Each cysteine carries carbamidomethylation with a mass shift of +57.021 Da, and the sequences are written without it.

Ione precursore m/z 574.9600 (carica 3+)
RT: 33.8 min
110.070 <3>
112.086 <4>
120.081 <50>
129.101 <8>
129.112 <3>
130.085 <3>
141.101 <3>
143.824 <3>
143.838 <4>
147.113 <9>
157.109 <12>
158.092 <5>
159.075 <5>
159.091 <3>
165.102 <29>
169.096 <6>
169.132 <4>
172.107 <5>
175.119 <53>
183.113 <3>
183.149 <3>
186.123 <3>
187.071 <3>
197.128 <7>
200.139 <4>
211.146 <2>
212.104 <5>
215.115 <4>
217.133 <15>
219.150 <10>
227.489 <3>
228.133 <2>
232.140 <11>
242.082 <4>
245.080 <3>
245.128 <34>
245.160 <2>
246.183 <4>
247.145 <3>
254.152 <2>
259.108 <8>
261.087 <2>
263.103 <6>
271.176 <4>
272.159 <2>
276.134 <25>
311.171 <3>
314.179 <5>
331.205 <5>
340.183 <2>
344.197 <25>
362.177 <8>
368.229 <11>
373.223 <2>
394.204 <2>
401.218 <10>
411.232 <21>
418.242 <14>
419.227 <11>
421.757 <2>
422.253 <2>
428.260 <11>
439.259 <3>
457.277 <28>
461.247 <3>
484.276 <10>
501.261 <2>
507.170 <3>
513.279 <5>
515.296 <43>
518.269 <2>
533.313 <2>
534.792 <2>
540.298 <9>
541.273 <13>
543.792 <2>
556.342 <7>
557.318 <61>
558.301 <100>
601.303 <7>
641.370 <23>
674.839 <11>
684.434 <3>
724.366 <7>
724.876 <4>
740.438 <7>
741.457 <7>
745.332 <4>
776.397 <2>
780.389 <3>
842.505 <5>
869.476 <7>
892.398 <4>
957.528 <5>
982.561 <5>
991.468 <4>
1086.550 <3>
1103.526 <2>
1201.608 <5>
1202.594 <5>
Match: FQVFDEDTGKVPNVK
Estimated confidence: 0.99
Formula: C78H119N19O25; Backbone bonds with an ion: 12 of 14; Neutral mass: 1721.858 Da; Stretches of unproven order: F1-Q2, P12-N13
Explained peaks: 120.08: imm. F; 129.10: y1-H2O+; 130.09: y1-NH3+; 147.11: y1+; 246.18: y2+; 259.11: b2-NH3+; 276.13: b2+; 311.17: int. VPN; 421.76: y8++; 457.28: y4+; 507.17: int. FDED; 534.79: y10-H2O++; 543.79: y10++; 556.34: y5+; 601.30: y11++; 674.84: y12++; 684.43: y6+; 724.37: y13++; 741.46: y7+; 842.51: y8+; 957.53: y9+; 1201.61: y11+

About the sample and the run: Organism(s): Bos taurus. Experimental condition: strain: Holstein; material: rumen epithelium. Protease: trypsin. The peptide ions were fragmented by HCD; the mass spectrometer was Q Exactive HF.